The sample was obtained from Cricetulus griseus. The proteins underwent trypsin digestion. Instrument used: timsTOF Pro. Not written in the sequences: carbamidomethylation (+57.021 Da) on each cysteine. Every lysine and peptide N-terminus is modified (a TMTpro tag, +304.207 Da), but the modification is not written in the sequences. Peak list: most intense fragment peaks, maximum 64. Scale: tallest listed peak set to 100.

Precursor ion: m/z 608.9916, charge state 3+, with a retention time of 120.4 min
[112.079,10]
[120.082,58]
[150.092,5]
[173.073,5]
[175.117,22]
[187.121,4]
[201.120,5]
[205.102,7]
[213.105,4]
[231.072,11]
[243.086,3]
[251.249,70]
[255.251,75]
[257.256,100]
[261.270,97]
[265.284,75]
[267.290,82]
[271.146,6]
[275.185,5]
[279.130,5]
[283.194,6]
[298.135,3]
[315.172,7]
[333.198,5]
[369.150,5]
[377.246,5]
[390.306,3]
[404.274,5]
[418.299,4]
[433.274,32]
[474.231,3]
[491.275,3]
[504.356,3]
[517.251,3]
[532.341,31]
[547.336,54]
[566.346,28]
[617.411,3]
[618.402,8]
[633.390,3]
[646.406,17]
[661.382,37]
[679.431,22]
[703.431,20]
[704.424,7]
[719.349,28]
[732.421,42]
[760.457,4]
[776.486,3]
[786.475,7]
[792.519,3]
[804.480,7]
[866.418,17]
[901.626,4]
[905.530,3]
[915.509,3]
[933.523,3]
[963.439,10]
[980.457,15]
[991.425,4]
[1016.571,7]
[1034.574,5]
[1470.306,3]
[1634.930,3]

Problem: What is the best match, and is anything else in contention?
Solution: QVEAINFGDCLVR (confidence 0.99)

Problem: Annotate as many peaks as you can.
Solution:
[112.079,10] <none>
[120.082,58] <imm F>
[150.092,5] <none>
[173.073,5] <none>
[175.117,22] <y1+>
[187.121,4] <none>
[201.120,5] <none>
[205.102,7] <none>
[213.105,4] <none>
[231.072,11] <none>
[243.086,3] <none>
[251.249,70] <none>
[255.251,75] <none>
[257.256,100] <none>
[261.270,97] <none>
[265.284,75] <none>
[267.290,82] <none>
[271.146,6] <none>
[275.185,5] <none>
[279.130,5] <none>
[283.194,6] <none>
[298.135,3] <none>
[315.172,7] <none>
[333.198,5] <none>
[369.150,5] <none>
[377.246,5] <none>
[390.306,3] <none>
[404.274,5] <none>
[418.299,4] <none>
[433.274,32] <b1+>
[474.231,3] <none>
[491.275,3] <none>
[504.356,3] <none>
[517.251,3] <none>
[532.341,31] <b2+>
[547.336,54] <none>
[566.346,28] <none>
[617.411,3] <none>
[618.402,8] <none>
[633.390,3] <a3+>
[646.406,17] <none>
[661.382,37] <b3+>
[679.431,22] <none>
[703.431,20] <none>
[704.424,7] <a4+>
[719.349,28] <y6+>
[732.421,42] <b4+>
[760.457,4] <none>
[776.486,3] <none>
[786.475,7] <none>
[792.519,3] <none>
[804.480,7] <none>
[866.418,17] <y7+>
[901.626,4] <none>
[905.530,3] <none>
[915.509,3] <none>
[933.523,3] <none>
[963.439,10] <y8-NH3+>
[980.457,15] <y8+>
[991.425,4] <none>
[1016.571,7] <none>
[1034.574,5] <none>
[1470.306,3] <none>
[1634.930,3] <none>

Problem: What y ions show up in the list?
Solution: y1, y6, y7 and y8.